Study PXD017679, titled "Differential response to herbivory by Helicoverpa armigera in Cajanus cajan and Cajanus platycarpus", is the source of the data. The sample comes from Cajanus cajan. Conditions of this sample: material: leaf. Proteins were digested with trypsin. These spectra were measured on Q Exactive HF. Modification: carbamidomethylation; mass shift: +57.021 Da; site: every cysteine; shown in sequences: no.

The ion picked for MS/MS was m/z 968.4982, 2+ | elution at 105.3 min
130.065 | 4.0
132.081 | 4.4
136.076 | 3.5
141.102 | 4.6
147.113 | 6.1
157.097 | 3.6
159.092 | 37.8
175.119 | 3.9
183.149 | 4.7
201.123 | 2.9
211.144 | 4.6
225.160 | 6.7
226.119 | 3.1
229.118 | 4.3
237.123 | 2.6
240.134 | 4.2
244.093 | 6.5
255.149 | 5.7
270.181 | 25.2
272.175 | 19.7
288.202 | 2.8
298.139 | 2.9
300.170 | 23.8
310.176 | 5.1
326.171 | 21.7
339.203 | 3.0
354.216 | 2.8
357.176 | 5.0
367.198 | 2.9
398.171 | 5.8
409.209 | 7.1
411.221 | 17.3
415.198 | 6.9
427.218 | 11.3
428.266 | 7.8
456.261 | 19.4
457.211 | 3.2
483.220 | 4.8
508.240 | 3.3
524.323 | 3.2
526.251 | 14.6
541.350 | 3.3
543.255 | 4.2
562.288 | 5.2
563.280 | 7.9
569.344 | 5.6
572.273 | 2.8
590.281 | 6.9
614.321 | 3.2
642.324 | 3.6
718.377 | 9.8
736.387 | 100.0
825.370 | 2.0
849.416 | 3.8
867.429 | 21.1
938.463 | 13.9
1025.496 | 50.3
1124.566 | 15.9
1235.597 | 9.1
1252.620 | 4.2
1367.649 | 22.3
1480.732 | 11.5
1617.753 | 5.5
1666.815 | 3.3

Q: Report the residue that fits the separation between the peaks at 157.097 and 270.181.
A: The gap comes to 113.084. The residue that fits is leucine or isoleucine (L/I), residue mass 113.084.

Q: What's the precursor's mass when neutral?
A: Taking the proton mass 1.00728 off the m/z and then multiplying by 2 gives 1934.982 Da.

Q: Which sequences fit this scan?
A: GVIWLDQVSAMPLDTYK 99%

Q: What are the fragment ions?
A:
| m/z | ion |
|---|---|
| 147.113 | y1 +K |
| 310.176 | y2 +Y |
| 411.221 | y3 +T |
| 526.251 | y4 +D |
| 736.387 | y6 +PL |
| 867.429 | y7 +M |
| 938.463 | y8 +A |
| 1025.496 | y9 +S |
| 1124.566 | y10 +V |
| 1252.620 | y11 +Q |
| 1367.649 | y12 +D |
| 1480.732 | y13 +L |
| 1666.815 | y14 +W |
| 157.097 | b2 +GV |
| 270.181 | b3 +I |
| 456.261 | b4 +W |
| 569.344 | b5 +L |
| 508.240 | y4-H2O |
| 718.377 | y6-H2O |
| 849.416 | y7-H2O |
| 1235.597 | y11-NH3 |
| 428.266 | a4 |
| 541.350 | a5 |
| 183.149 | PL-CO internal |
| 201.123 | LD-CO internal |
| 211.144 | PL internal |
| 229.118 | LD internal |
| 244.093 | DQ internal |
| 272.175 | IW-CO internal |
| 300.170 | IW internal |
| 326.171 | PLD internal |
| 357.176 | LDQ internal |
| 415.198 | WLD internal |
| 427.218 | PLDT internal |
| 457.211 | MPLD internal |
| 543.255 | WLDQ internal |
| 590.281 | PLDTY internal |
| 136.076 | immonium Y |
| 159.092 | immonium W |

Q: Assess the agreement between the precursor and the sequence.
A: That is an error of +0.3 ppm, since the calculated m/z is 968.4979.

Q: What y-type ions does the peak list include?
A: y1, y2, y3, y4, y6, y7, y8, y9, y10, y11, y12, y13 and y14.

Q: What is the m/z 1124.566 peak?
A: The m/z 1124.566 peak is y10, meaning the last 10 residues (VSAMPLDTYK), charge 1+.